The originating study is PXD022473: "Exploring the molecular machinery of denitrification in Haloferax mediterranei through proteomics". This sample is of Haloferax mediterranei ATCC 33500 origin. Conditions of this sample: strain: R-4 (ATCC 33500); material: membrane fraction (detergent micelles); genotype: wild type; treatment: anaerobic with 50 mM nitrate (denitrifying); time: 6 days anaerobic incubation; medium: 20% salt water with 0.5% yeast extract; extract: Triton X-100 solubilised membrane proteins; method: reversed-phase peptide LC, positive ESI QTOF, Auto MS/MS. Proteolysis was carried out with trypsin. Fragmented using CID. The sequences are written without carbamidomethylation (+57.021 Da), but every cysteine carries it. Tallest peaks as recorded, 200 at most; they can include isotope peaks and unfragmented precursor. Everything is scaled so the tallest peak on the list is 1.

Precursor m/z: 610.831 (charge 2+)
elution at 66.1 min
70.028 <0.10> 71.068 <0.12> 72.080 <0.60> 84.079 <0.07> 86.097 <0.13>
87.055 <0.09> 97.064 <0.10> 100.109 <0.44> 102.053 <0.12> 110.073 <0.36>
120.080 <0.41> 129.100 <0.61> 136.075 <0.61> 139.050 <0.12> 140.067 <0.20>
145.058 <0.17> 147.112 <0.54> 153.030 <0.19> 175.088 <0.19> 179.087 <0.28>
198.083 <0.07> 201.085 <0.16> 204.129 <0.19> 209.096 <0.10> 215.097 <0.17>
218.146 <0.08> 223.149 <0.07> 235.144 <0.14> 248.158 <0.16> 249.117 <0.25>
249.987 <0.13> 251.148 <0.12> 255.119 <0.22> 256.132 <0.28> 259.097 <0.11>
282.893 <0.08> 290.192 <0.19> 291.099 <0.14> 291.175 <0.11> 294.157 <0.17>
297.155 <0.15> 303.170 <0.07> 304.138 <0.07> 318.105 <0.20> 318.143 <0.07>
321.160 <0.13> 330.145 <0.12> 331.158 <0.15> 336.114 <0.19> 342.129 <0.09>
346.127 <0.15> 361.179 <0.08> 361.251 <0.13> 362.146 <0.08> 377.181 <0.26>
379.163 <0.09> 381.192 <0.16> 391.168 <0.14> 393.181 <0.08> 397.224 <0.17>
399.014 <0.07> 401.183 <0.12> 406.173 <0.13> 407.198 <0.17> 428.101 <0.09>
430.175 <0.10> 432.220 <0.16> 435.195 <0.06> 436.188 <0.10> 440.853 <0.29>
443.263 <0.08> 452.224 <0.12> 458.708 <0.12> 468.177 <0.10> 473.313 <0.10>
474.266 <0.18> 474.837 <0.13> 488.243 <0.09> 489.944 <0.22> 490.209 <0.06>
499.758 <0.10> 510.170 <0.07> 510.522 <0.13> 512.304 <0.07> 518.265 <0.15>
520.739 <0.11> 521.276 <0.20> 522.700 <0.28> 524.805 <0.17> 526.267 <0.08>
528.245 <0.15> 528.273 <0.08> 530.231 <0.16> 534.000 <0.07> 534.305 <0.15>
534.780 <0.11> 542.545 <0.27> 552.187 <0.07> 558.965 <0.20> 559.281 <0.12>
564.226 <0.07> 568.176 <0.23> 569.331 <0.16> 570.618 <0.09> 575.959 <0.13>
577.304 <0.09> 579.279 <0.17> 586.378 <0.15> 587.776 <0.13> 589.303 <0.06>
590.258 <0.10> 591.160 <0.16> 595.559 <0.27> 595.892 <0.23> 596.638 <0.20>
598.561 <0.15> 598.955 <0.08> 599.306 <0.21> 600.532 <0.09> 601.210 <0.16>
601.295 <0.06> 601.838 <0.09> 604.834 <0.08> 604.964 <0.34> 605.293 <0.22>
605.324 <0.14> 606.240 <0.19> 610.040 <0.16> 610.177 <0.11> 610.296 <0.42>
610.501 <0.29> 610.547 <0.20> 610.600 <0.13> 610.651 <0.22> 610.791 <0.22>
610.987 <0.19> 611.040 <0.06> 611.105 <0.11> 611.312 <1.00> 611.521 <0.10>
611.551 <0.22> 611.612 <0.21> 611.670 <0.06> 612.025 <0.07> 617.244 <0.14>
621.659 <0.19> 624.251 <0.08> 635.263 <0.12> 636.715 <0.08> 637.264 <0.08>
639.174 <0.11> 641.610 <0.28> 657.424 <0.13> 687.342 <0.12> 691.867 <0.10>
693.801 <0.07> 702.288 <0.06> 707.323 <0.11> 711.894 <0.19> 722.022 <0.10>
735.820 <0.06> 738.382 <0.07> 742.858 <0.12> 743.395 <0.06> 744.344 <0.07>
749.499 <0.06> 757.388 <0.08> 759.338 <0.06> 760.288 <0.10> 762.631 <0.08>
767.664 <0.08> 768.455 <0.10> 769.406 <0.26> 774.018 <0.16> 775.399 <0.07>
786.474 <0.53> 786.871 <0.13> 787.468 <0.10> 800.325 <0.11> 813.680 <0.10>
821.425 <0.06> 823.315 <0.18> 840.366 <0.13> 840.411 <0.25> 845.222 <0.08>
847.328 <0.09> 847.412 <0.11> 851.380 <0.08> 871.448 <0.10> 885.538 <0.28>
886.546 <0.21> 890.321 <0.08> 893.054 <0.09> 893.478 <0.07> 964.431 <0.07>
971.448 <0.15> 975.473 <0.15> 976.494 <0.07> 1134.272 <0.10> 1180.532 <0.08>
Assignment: N[Deamidated]GYVEAIVLNK
Confidence: moderate, 65%
Also possible: none of these (very weak, 35%)
Fragment matches: 147.112 is y1+, 473.313 is y4+, 657.424 is y6+, 786.474 is y7+, 885.538 is y8+, 524.805 is y9++, 336.114 is b3+, 564.226 is b5+, 635.263 is b6+, 847.412 is b8+, 768.455 is y7-H2O+, 318.105 is b3-H2O+, 617.244 is b6-H2O+, 145.058 is a2+, 72.080 is imm(V), 84.079 is imm(K-NH3), 86.097 is imm(L/I), 87.055 is imm(N), 136.075 is imm(Y), 886.546 is y8+ iso1